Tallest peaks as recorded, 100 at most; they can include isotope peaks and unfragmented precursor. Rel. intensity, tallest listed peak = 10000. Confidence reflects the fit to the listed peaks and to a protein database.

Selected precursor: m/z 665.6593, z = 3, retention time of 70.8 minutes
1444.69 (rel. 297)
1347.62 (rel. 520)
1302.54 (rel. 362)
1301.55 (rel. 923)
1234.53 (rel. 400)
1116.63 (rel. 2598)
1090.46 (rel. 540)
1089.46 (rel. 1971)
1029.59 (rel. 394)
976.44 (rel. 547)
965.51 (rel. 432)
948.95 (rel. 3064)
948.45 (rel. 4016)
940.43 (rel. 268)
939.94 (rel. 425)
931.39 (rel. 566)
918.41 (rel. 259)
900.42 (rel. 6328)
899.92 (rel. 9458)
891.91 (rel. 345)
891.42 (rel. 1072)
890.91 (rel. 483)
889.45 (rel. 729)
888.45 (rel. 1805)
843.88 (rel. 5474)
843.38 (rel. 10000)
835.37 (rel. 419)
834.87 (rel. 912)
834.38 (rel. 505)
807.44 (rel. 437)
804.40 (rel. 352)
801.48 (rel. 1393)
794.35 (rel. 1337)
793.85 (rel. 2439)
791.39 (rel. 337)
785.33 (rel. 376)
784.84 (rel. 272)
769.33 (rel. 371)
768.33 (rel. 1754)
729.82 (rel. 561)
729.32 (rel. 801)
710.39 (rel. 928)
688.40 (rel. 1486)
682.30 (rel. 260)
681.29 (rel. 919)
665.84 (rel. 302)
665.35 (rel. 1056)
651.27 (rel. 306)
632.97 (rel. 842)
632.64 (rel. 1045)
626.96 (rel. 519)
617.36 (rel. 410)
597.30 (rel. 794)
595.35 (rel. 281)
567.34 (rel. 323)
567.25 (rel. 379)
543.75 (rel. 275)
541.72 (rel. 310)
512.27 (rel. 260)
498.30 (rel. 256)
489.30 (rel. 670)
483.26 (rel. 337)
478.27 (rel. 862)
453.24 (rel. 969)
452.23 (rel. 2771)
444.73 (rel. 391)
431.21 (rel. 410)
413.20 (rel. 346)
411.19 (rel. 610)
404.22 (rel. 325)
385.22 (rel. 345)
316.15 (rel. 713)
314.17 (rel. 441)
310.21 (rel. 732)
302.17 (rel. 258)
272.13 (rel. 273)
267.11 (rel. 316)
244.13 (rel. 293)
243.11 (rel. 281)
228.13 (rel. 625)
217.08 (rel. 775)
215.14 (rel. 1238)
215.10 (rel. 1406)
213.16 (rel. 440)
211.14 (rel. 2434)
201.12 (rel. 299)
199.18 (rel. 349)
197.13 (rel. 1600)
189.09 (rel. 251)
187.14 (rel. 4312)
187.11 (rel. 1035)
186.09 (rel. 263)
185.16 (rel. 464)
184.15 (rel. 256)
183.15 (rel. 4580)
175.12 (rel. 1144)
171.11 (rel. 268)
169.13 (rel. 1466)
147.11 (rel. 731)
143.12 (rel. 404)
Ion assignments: {"169.13": "a2+", "175.12": "y1+", "183.15": "internal-PL-CO", "184.15": "internal-PL-CO isotope", "185.16": "internal-LV-CO", "197.13": "b2+", "211.14": "internal-PL", "213.16": "internal-LV", "272.13": "y2-NH3+", "310.21": "b3+", "385.22": "internal-VER", "452.23": "y3+", "498.30": "internal-LVER", "567.25": "y4+", "632.64": "y16+++", "632.97": "y16+++ isotope", "651.27": "y11++", "681.29": "y5+", "682.30": "y5+ isotope", "729.32": "y12++", "729.82": "y12++ isotope", "768.33": "y6+", "769.33": "y6+ isotope", "784.84": "y13-H2O++", "785.33": "y13-NH3++", "793.85": "y13++", "794.35": "y13++ isotope", "834.38": "y14-H2O++", "834.87": "y14-NH3++", "835.37": "y14-NH3++ isotope", "843.38": "y14++", "843.88": "y14++ isotope", "890.91": "y15-H2O++", "891.42": "y15-NH3++", "891.91": "y15-NH3++ isotope", "899.92": "y15++", "931.39": "y7+", "939.94": "y16-NH3++", "948.45": "y16++", "948.95": "y16++ isotope", "1089.46": "y9+", "1090.46": "y9+ isotope", "1301.55": "y11+", "1302.54": "y11+ isotope"}
Matches:
1. VPLVERPDGTYSNDYNR (secure)
Modifications: none
Chemical formula: C86H131N25O30
Calculated monoisotopic mass: 1993.9494 Da
Error: +3.4 ppm
Explained intensity: 61%
Bonds covered: 13 of 16
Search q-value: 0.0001
From protein: Innexin (inx-15, O61786)
Protein positions: 326-342
Taxon: Caenorhabditis elegans
Neutral mass: 1993.956 Da
Order taken from the database: P7-D8, G9-T10, Y15-N16

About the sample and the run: Species listed for the study: Caenorhabditis elegans and Homo sapiens. The digestion used trypsin. Fragmentation by HCD; spectra measured on Q Exactive HF.